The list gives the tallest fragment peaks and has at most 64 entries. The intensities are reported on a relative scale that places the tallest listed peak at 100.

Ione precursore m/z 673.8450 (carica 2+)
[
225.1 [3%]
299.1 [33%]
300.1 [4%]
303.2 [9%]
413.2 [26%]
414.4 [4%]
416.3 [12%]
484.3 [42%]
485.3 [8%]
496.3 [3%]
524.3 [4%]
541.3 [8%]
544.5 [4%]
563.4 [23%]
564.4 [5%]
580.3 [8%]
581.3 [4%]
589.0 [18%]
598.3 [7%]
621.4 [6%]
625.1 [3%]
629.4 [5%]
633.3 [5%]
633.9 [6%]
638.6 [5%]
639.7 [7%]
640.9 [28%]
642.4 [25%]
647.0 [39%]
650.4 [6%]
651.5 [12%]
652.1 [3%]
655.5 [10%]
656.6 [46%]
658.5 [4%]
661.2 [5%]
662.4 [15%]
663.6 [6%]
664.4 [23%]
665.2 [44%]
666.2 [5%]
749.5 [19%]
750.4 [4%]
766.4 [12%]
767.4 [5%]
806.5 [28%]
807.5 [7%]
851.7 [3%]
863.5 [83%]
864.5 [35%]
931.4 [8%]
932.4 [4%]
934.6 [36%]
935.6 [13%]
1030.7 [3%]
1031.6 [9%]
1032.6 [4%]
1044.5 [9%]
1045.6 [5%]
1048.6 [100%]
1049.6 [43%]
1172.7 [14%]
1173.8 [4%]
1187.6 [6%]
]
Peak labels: {"303.2": "y2 +QR", "416.3": "y3 +I", "563.4": "y4 +M(+15.99)", "662.4": "y5 +V", "749.5": "y6 +S", "806.5": "y7 +G", "863.5": "y8 +G", "934.6": "y9 +A", "1048.6": "y10 +N", "589.0": "y11(2+) +Q", "299.1": "b2 +(+57.02)-IQ", "413.2": "b3 +N", "484.3": "b4 +A", "541.3": "b5 +G", "598.3": "b6 +G", "931.4": "b9 +SVM(+15.99)", "1044.5": "b10 +I", "1172.7": "b11 +Q", "1030.7": "y10-H2O", "1031.6": "y10-NH3", "524.3": "b5-NH3", "580.3": "b6-H2O", "766.4": "b8-H2O", "665.2": "precursor-H2O(2+)", "414.4": "b3+i", "485.3": "b4+i", "564.4": "y4+i", "663.6": "y5+i", "750.4": "y6+i", "807.5": "y7+i", "864.5": "y8+i", "932.4": "b9+i", "935.6": "y9+i", "1032.6": "y10-NH3+i", "1045.6": "b10+i", "1049.6": "y10+i", "1173.8": "b11+i"}
Leading candidate: (+57.02)-IQNAGGSVM(+15.99)IQR
How sure: 0.85
Other candidates: none in contention
Modified residues: carbamidomethylation on the N-terminus and oxidation on M9 | Formula: C54H95N19O19S | Calculated monoisotopic mass: 1345.6772 Da | Precursor error: -1.3 ppm | Share of listed intensity explained: 72% | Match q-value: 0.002 | Measured neutral mass: 1345.675 Da

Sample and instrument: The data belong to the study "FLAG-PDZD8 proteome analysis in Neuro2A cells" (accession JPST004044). This sample is of Mus musculus origin. Sample details: strain: Neuro2A; material: cells; extract: FLAG immunoprecipitate. Cleavage enzyme: trypsin. Mass spectrometer used: LTQ Orbitrap. Fragment m/z values are accurate only to about 0.5.